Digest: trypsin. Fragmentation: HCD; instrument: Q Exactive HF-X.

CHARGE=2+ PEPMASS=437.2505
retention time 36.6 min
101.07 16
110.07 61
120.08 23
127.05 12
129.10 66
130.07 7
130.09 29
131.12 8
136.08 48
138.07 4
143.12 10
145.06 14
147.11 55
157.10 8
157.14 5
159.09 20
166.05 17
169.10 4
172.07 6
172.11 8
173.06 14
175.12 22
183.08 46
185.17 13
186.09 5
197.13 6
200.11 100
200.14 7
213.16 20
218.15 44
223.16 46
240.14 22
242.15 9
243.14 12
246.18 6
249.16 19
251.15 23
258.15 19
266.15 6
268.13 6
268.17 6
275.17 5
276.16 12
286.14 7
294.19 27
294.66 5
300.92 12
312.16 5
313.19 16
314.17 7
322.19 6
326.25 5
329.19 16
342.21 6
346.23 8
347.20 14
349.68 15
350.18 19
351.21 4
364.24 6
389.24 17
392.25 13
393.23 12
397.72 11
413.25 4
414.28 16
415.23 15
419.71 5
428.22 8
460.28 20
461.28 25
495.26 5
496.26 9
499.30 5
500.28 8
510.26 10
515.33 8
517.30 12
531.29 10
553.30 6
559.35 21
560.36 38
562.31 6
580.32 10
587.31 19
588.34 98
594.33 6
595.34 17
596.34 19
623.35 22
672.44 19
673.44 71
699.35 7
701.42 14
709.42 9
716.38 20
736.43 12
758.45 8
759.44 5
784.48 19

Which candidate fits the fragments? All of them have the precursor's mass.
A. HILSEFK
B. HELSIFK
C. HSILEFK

Choice A, HILSEFK. The number of matched b and y ions is 8 for A, 4 for B and 4 for C.

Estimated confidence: 0.99
Annotation: imm(H) 110.07, imm(F) 120.08, y1-H2O 129.10, y1-NH3 130.09, y1 147.11, a2 223.16, b2 251.15, y2 294.19, b3-H2O 346.23, b3 364.24, y4 510.26, b5-H2O 562.31, b5 580.32, y5 623.35, y6 736.43